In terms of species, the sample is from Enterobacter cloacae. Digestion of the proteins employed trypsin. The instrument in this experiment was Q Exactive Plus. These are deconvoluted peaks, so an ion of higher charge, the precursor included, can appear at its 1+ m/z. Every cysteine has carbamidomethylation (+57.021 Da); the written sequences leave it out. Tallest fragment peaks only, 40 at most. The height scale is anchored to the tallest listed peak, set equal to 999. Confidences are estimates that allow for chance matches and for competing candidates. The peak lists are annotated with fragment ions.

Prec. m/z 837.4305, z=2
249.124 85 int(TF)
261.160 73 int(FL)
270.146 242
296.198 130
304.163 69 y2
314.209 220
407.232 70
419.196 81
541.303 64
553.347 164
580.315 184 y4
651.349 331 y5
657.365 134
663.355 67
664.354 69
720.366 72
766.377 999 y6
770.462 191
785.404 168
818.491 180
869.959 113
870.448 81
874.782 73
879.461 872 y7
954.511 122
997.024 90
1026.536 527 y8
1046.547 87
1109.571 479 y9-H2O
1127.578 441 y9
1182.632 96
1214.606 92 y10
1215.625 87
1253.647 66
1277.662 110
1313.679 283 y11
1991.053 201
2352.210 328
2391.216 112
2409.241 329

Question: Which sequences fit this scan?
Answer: FGRVSTFLDAYIER
Confidence: 0.90

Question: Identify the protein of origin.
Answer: Formate acetyltransferase (WP5S18C02_16880, A0A6S5JQE4), residues 277 to 290 (other genes whose proteins hold it: 2).